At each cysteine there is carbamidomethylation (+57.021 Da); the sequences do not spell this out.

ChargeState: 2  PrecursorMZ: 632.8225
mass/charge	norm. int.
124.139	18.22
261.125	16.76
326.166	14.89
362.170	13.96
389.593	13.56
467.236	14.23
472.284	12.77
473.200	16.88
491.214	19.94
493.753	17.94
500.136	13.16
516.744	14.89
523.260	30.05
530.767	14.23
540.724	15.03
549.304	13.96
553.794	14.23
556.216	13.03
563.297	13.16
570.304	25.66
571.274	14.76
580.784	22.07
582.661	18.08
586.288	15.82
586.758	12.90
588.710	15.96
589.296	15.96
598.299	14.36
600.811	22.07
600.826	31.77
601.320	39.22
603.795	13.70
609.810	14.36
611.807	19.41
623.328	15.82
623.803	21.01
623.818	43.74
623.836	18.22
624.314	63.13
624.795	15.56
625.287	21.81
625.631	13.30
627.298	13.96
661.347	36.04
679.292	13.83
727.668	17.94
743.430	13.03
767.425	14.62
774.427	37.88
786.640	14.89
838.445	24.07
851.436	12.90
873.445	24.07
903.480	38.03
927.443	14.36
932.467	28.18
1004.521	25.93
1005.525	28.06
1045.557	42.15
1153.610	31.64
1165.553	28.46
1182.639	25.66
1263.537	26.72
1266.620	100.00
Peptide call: M(ox)LTELEKALNS [0.99]
PTMs: oxidation on M1
Chemical formula: C53H93N13O20S
Monoisotopic mass: 1263.6381 Da
Matched intensity: 33%
Bonds covered: 6 of 10
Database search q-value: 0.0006
Species: Homo sapiens
Precursor neutral mass: 1263.630 Da
Fragment assignments:
ion	m/z
b2	261.125
b3	362.170
b4-H2O	473.200
b4	491.214
y9-H2O^2	493.753
b5-H2O	586.288
parent-CH4SO^2	600.826
parent-H2O^2	623.818
parent-NH3^2	624.314
y6	661.347
y7	774.427
y8	903.480
b8	932.467
y9	1004.521
y9 iso1	1005.525
b9	1045.557

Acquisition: The biological material was derived from Homo sapiens. Digestion of the proteins employed trypsin. The fragmentation method was CID, and the measurements were made on timsTOF Pro.